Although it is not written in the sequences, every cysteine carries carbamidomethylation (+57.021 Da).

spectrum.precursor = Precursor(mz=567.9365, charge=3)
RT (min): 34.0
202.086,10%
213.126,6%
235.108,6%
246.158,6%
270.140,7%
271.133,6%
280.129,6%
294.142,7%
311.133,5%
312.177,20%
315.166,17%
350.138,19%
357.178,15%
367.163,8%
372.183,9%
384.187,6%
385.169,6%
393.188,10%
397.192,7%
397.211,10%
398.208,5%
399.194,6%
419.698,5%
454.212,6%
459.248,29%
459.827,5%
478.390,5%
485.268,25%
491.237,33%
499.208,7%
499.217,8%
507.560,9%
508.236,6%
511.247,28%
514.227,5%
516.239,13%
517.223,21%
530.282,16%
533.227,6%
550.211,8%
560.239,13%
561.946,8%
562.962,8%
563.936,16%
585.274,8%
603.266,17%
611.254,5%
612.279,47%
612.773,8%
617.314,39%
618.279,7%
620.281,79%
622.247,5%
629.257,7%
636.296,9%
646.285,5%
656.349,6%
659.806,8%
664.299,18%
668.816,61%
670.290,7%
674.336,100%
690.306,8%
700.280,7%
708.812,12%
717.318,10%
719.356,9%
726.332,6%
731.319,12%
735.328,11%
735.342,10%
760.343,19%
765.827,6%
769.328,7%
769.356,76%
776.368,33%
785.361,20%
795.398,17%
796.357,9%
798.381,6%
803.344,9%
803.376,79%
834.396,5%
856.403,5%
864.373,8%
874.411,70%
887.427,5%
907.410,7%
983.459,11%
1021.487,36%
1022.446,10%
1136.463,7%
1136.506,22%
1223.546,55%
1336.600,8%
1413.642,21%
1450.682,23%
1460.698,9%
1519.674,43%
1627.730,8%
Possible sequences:
* AGAAQPAIDMGVEMNAR, 99%
Modifications: none | Formula: C69H116N22O24S2 | Calculated mass: 1700.7974 Da | Intensity explained: 16% | Bonds covered: 8 of 16 | From protein: Protein-export protein SecB (secB, B8GW20)
Assigned peaks:
* 246.158 = y(2)
* 399.194 = b(5)
* 454.212 = y(8)^2+
* 491.237 = y(4)
* 561.946 = precursor-H2O^3+
* 603.266 = y(5)-NH3
* 620.281 = y(5)
* 719.356 = y(6)
* 776.368 = y(7)
* 795.398 = b(9)
* 907.410 = y(8)
* 983.459 = b(11)
* 1022.446 = y(9)
* 1413.642 = y(13)-H2O

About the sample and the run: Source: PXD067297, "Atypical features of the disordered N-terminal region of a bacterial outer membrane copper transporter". The origin of the sample is Caulobacter vibrioides NA1000. The protein sample was treated with trypsin for digestion. Analysis was carried out on timsTOF Pro.